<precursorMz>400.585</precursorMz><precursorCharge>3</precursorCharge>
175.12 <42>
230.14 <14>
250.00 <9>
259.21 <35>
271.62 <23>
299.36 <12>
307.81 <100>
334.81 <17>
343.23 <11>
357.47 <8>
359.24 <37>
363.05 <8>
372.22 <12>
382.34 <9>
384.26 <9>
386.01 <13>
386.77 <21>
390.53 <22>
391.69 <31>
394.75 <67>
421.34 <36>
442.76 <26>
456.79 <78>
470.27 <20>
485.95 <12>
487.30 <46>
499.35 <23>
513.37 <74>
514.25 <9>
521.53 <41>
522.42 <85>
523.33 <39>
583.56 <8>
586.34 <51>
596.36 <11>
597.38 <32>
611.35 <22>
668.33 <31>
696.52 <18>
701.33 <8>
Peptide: [TMT6plex]-LRDVQALR, probability 99%
Mods: a TMT 6/10/11-plex tag on the N-terminus
Intensity explained: 55%
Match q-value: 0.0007
Species: Homo sapiens
Order taken from the database: none
Peaks accounted for:
175.12 <42> [y1]
230.14 <14> [unassigned]
250.00 <9> [unassigned]
259.21 <35> [unassigned]
271.62 <23> [unassigned]
299.36 <12> [unassigned]
307.81 <100> [b3^2]
334.81 <17> [unassigned]
343.23 <11> [b1]
357.47 <8> [b4^2]
359.24 <37> [y3]
363.05 <8> [unassigned]
372.22 <12> [unassigned]
382.34 <9> [unassigned]
384.26 <9> [unassigned]
386.01 <13> [unassigned]
386.77 <21> [unassigned]
390.53 <22> [unassigned]
391.69 <31> [unassigned]
394.75 <67> [parent-18^3]
421.34 <36> [b5^2]
442.76 <26> [unassigned]
456.79 <78> [b6^2]
470.27 <20> [y4-17]
485.95 <12> [unassigned]
487.30 <46> [y4]
499.35 <23> [b2]
513.37 <74> [b7^2]
514.25 <9> [unassigned]
521.53 <41> [unassigned]
522.42 <85> [unassigned]
523.33 <39> [unassigned]
583.56 <8> [unassigned]
586.34 <51> [y5 or a3]
596.36 <11> [b3-18]
597.38 <32> [b3-17]
611.35 <22> [unassigned]
668.33 <31> [unassigned]
696.52 <18> [unassigned]
701.33 <8> [y6]

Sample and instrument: Sampled organism(s): Homo sapiens. Recorded for this sample: fraction: 2. The enzyme used for digestion was trypsin. MS/MS on Orbitrap Fusion Lumos, fragmentation by CID. Fragment m/z values are accurate only to about 0.5.